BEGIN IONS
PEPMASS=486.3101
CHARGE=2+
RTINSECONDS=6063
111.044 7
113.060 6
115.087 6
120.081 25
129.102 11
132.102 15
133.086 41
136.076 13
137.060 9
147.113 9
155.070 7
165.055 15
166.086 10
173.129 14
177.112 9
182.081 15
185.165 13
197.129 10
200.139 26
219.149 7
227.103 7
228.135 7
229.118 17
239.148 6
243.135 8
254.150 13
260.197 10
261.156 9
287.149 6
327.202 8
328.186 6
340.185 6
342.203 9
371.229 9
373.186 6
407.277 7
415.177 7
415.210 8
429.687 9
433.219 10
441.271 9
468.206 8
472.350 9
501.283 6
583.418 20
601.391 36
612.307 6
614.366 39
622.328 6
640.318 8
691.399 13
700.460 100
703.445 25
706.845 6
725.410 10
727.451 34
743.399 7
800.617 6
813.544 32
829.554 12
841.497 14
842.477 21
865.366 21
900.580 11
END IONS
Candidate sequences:
1. ASIVEVLLK [99%]
Modified residues: none | Formula: C45H82N10O13 | Calculated monoisotopic mass: 970.6063 Da | Mass error: -0.7 ppm | Matched intensity: 30% | Taxon: Homo sapiens | Measured neutral mass: 970.606 Da | Order not fixed by the main ion series: V6-L7
Fragment matches: 129.102 y_1-18 | 147.113 y_1 | 254.150 b_3-18 | 260.197 y_2 | 328.186 int VEV | 342.203 int IVE | 371.229 b_4 | 407.277 y_7(2+) | 441.271 int IVEV | 472.350 y_4 | 601.391 y_5 | 700.460 y_6 | 813.544 y_7 | 900.580 y_8

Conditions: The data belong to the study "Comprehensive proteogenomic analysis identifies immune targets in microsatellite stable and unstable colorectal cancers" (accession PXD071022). The origin of the sample is Homo sapiens. Experimental condition: material: primary tumor tissue (colon); clinical group: colorectal adenocarcinoma; extract: HLA class I peptides (W6/32 immunoprecipitation). Undigested sample; no protease applied. Instrument used: Orbitrap Ascend.